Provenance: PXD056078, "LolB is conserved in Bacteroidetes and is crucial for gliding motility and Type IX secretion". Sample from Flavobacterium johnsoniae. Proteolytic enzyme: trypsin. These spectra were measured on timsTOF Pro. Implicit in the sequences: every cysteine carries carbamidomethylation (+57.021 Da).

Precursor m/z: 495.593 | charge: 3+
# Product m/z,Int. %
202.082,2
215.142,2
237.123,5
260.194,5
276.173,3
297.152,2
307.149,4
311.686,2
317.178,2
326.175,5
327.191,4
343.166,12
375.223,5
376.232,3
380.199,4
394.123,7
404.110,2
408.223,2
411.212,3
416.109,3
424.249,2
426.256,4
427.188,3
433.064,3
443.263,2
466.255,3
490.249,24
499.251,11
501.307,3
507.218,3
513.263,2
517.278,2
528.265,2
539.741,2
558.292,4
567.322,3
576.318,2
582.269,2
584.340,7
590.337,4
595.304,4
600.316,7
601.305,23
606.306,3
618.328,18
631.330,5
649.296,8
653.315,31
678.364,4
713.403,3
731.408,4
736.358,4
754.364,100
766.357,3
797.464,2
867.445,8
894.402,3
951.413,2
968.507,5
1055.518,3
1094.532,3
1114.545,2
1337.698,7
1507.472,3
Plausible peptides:
1. FKPGSTITYDDLK [very strong, 99%]
PTMs: none
Calculated monoisotopic mass: 1483.7559 Da
Matched intensity: 63%
Measured neutral mass: 1483.757 Da
Assigned peaks:
260.194: y2
375.223: y3
490.249: y4
653.315: y5
754.364: y6
867.445: y7
968.507: y8
1055.518: y9
528.265: y9^2
1337.698: y12
276.173: b2
517.278: b5
618.328: b6
731.408: b7
736.358: y6-H2O
1094.532: y10-H2O
600.316: b6-H2O
601.305: b6-NH3
713.403: b7-H2O
408.223: b8-NH3^2
394.123: int(YDD)